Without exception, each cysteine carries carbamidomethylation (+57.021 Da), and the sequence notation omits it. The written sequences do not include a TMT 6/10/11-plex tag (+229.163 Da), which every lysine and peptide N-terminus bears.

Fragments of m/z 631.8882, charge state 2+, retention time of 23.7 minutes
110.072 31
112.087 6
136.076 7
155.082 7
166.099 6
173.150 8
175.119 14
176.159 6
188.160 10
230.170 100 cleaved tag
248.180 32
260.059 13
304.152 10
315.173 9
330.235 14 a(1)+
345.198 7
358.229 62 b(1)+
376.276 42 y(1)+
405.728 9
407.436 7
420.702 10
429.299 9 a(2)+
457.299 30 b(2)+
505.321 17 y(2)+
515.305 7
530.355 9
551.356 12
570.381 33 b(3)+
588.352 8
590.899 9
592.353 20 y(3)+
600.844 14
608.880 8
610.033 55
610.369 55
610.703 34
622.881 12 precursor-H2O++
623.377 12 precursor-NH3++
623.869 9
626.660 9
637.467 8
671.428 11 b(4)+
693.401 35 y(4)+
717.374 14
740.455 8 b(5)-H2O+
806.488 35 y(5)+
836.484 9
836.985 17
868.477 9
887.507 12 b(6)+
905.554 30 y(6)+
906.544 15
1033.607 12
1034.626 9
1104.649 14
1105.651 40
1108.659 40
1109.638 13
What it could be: {"QVLTSEK": "99%"}
Modified residues: only the fixed ones
Calculated monoisotopic mass: 1261.7647 Da
Error: -2.3 ppm
Intensity explained: 44%
Precursor neutral mass: 1261.762 Da

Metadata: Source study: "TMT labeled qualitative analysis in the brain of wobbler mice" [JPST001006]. Species sampled: Mus musculus. Sample conditions: material: brain; tmt mix: wobbler and wild type; fraction: 12. Peptides were generated by digestion with trypsin. Spectra were acquired on Q Exactive.